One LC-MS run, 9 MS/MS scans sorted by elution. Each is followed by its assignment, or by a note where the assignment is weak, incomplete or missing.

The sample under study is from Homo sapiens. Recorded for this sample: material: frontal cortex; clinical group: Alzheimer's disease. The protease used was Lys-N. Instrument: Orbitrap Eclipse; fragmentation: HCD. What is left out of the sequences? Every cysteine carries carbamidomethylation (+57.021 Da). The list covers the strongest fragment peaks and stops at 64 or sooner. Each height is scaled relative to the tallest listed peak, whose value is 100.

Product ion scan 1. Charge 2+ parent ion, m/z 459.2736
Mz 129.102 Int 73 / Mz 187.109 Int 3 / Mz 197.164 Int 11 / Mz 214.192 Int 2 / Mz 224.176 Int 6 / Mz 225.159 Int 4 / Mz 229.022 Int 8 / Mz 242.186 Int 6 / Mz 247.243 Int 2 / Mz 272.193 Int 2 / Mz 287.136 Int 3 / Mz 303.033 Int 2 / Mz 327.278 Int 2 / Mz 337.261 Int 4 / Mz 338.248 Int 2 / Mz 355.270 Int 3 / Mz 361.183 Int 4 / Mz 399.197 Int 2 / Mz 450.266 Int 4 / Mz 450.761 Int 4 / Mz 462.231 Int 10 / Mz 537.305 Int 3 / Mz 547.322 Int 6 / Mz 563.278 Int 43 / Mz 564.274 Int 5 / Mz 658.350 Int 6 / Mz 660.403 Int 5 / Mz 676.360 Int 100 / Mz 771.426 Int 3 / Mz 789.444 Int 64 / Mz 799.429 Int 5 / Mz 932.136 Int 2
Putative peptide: KLLTTGRE (almost certain)
Calculated mass: 916.5342 Da | Precursor mass error: -1.7 ppm | Protein match: Vacuolar protein sorting-associated protein VTA1 homolog (VTA1, Q9NP79)
Marked peaks: 214.192 -> a2+; 224.176 -> b2-H2O+; 225.159 -> b2-NH3+; 242.186 -> b2+; 287.136 -> y2-NH3+; 327.278 -> a3+; 337.261 -> b3-H2O+; 355.270 -> b3+; 361.183 -> y3+; 450.266 -> precursor-H2O++; 450.761 -> precursor-NH3++; 462.231 -> y4+; 563.278 -> y5+; 658.350 -> y6-H2O+; 676.360 -> y6+; 789.444 -> y7+

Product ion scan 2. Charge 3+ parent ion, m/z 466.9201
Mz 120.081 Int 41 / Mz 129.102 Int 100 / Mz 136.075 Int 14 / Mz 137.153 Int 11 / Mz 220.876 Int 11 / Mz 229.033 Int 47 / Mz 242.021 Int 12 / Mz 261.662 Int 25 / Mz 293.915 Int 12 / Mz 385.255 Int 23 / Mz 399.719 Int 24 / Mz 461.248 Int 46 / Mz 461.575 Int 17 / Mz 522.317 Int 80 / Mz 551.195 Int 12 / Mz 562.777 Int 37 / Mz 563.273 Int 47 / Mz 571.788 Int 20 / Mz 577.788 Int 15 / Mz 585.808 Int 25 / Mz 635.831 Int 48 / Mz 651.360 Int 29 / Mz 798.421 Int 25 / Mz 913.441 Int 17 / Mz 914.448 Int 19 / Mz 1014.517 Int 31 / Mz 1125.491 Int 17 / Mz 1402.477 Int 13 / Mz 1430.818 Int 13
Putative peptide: KKQTDFEHRIP (almost certain)
Calculated mass: 1397.7415 Da | Precursor mass error: -2.2 ppm | Protein match: ATP-dependent 6-phosphofructokinase, platelet type (PFKP, Q01813)
Marked peaks: 120.081 -> Imm-F; 129.102 -> b2++; 261.662 -> y4++; 385.255 -> b3+; 399.719 -> y6++; 461.248 -> precursor-NH3+++; 522.317 -> y4+; 562.777 -> y9-H2O++; 563.273 -> y9-NH3++; 571.788 -> y9++; 585.808 -> b9++; 635.831 -> y10++; 651.360 -> y5+; 798.421 -> y6+; 913.441 -> y7+; 914.448 -> y7+ iso1; 1014.517 -> b8+

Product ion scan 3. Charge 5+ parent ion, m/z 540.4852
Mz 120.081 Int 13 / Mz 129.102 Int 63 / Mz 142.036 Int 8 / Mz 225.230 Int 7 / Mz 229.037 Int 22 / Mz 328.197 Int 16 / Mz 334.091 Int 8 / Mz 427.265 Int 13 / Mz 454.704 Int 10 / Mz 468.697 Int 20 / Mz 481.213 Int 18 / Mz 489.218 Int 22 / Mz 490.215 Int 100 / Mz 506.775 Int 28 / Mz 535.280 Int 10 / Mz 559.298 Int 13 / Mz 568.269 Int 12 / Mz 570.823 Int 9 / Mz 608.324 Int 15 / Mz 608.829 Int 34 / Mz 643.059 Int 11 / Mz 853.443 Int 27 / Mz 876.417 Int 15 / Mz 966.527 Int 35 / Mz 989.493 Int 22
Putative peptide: KGAAVDGGKLDVGNAEVKLEEENRSL (highly likely)
Calculated mass: 2697.3933 Da | Precursor mass error: -1.4 ppm | Protein match: B-cell receptor-associated protein 31 (BCAP31, P51572)
Marked peaks: 328.197 -> b4+; 427.265 -> b5+; 506.775 -> b11++; 559.298 -> y9++; 608.829 -> y10++; 876.417 -> y7+; 989.493 -> y8+

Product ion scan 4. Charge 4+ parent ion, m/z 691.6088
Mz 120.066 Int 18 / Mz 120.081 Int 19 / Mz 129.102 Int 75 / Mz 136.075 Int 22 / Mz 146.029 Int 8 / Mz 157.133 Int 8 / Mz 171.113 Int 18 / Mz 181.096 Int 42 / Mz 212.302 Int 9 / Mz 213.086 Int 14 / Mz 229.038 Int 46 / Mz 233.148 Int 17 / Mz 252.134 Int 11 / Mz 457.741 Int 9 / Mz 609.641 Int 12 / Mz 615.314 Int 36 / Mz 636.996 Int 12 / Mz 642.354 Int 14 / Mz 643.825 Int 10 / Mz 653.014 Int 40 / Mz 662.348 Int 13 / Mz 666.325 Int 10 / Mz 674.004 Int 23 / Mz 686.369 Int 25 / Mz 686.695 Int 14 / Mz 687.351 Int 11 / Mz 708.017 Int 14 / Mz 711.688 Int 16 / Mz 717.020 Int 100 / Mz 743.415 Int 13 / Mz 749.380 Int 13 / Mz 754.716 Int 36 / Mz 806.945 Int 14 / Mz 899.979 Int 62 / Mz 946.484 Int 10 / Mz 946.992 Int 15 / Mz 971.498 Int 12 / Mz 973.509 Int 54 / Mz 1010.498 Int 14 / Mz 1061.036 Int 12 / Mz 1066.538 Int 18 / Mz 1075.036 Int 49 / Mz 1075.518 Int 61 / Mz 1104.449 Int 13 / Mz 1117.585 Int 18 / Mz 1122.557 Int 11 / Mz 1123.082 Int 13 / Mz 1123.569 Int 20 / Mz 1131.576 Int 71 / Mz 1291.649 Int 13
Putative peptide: KDEEEKLVSNNILHNQQELPTALT (highly likely)
Calculated mass: 2762.4087 Da | Precursor mass error: -0.9 ppm | Protein match: Reticulon-4 (RTN4, Q9NQC3)
Marked peaks: 120.066 -> y1+; 233.148 -> y2+; 643.825 -> b11++; 674.004 -> b17+++; 687.351 -> precursor-NH3++++; 717.020 -> b18+++; 754.716 -> b19+++; 946.484 -> b16++; 946.992 -> b16++ iso1; 971.498 -> b8+; 1010.498 -> b17++; 1075.036 -> b18++; 1122.557 -> b19-H2O++; 1123.082 -> y20-NH3++; 1131.576 -> b19++

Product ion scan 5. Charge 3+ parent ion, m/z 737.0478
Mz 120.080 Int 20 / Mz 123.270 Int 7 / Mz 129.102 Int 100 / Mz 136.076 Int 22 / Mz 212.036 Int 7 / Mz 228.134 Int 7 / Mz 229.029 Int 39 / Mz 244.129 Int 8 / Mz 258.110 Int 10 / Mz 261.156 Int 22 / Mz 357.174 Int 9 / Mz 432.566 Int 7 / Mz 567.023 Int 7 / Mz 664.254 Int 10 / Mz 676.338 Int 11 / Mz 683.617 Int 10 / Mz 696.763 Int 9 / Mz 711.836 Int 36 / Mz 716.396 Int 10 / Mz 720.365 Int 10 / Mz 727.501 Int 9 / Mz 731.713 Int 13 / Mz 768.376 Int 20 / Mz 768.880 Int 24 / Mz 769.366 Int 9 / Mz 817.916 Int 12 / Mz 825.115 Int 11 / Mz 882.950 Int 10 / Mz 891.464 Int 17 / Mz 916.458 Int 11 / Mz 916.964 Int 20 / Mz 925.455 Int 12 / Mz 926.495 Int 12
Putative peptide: KEM[Oxidation]SGDVRDAFVAIVQSVKN (highly likely)
Calculated mass: 2208.1209 Da | Precursor mass error: +0.3 ppm | Protein match: Annexin A6 (ANXA6, P08133)
Marked peaks: 120.080 -> Imm-F; 244.129 -> y2-NH3+; 261.156 -> y2+; 664.254 -> b6+; 711.836 -> b13++; 768.376 -> b14++; 768.880 -> b14++ iso1; 817.916 -> b15++; 916.458 -> b17-H2O++; 916.964 -> b17-H2O++ iso1; 925.455 -> b17++

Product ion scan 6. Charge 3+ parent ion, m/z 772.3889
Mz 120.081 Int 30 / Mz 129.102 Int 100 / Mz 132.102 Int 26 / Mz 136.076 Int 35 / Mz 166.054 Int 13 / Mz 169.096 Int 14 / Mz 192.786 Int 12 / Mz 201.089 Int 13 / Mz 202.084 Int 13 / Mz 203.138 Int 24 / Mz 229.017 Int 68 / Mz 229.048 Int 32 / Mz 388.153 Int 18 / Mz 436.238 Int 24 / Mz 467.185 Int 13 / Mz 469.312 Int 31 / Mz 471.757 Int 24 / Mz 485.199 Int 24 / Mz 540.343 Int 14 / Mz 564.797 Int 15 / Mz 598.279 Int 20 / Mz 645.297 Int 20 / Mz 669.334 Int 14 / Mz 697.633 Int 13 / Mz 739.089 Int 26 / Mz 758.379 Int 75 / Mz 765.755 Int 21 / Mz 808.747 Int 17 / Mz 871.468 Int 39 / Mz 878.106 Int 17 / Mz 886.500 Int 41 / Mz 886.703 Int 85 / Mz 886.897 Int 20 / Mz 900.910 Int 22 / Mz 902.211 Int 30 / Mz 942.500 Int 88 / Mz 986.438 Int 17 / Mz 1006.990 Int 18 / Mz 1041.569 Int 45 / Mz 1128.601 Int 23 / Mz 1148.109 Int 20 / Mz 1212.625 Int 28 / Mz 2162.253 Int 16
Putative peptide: KENCLILAVSPANSDLANSDAL (highly likely)
Calculated mass: 2314.1475 Da | Precursor mass error: -1.1 ppm | Protein match: Dynamin-1 (DNM1, Q05193)
Marked peaks: 132.102 -> y1+; 203.138 -> y2+; 436.238 -> b7++; 471.757 -> b8++; 485.199 -> int. PANSD; 564.797 -> b10++; 598.279 -> int. PANSDL; 645.297 -> b5+; 758.379 -> b6+; 871.468 -> b7+; 942.500 -> b8+; 1041.569 -> b9+; 1128.601 -> b10+

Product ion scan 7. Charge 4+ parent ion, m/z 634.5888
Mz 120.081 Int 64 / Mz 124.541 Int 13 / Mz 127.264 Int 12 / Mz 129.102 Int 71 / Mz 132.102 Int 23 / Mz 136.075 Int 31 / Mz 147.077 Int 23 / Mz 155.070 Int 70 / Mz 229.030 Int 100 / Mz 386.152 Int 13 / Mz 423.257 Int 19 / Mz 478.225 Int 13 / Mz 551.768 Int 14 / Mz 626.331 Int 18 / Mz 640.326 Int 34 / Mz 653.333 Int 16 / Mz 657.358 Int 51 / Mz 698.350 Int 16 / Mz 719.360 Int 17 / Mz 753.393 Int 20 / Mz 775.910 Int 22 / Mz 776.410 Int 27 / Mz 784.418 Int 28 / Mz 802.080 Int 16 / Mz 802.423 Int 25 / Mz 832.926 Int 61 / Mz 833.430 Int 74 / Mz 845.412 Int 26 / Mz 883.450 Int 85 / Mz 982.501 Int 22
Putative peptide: KATLENITNLRPVGEDFRWYL (highly likely)
Calculated mass: 2534.3282 Da | Precursor mass error: -0.8 ppm | Protein match: CXXC motif containing zinc binding protein (CZIB, Q9NWV4)
Marked peaks: 120.081 -> Imm-F; 132.102 -> y1+; 136.075 -> Imm-Y; 640.326 -> b6-NH3+; 657.358 -> b6+; 719.360 -> y11++; 775.910 -> y12++; 776.410 -> y12++ iso1; 784.418 -> y5+; 802.080 -> b20+++; 832.926 -> y13++; 833.430 -> y13++ iso1; 883.450 -> y14++

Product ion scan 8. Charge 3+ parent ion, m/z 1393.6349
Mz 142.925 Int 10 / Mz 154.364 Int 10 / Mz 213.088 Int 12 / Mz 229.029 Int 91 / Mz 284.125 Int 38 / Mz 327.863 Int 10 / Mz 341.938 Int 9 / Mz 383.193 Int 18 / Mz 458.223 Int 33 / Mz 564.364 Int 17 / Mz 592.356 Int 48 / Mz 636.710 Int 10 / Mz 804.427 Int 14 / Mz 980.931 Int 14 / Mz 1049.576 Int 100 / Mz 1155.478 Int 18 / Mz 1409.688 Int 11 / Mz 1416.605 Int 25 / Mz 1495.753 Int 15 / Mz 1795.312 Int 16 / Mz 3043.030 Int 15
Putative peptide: KGFAFDCDDVNFTTDNLCFVGLM[Oxidation]SMIDPPRAAVPDAVG (about even)
Marked peaks: 284.125 -> int. PDA; 383.193 -> int. AVPD; 458.223 -> y5+; 592.356 -> int. PPRAAV; 980.931 -> b17++; 1049.576 -> y11+; 1155.478 -> b10+; 1416.605 -> b12+; 1495.753 -> y15+

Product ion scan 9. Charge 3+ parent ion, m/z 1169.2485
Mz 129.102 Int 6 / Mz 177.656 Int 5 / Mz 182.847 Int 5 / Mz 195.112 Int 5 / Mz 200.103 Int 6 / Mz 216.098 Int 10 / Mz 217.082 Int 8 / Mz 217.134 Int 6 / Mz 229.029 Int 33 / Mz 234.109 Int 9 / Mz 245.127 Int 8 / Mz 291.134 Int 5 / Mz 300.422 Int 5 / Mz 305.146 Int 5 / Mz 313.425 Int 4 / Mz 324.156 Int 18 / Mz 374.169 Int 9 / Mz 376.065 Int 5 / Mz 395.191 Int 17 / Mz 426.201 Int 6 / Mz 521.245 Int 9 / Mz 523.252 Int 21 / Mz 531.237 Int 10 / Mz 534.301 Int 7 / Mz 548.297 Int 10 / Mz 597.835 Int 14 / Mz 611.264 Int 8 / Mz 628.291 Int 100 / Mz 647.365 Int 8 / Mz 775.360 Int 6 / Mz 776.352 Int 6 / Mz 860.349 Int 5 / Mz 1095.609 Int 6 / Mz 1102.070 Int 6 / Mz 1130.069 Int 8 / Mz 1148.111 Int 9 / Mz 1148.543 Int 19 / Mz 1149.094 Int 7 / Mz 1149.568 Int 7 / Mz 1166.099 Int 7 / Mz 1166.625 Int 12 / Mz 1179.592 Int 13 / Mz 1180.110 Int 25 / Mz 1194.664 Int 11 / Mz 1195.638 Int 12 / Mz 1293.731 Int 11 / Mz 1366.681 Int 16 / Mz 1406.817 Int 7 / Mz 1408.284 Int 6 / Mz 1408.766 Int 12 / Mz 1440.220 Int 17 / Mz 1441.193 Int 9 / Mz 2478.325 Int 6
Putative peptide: KSAIRDNNPVVVLENELM[Oxidation]YGVPFEFPPEAQS (highly likely)
Calculated mass: 3504.7235 Da | Precursor mass error: +0.0 ppm | Protein match: Pyruvate dehydrogenase E1 component subunit beta, mitochondrial (PDHB, P11177)
Marked peaks: 195.112 -> int. PP; 200.103 -> int. AQ; 216.098 -> y2-H2O+; 217.082 -> y2-NH3+; 217.134 -> int. PF-CO; 234.109 -> y2+; 245.127 -> int. PF; 305.146 -> y3+; 324.156 -> int. PPE; 374.169 -> int. PFE; 395.191 -> int. PPEA; 426.201 -> int. PEAQ; 523.252 -> int. PPEAQ; 531.237 -> y5+; 548.297 -> b10++; 597.835 -> b11++; 611.264 -> y6-NH3+; 628.291 -> y6+; 647.365 -> b12++; 775.360 -> y7+; 1095.609 -> b10+; 1130.069 -> b20++; 1148.543 -> y10+; 1179.592 -> b21++; 1194.664 -> b11+; 1293.731 -> b12+; 1406.817 -> b13+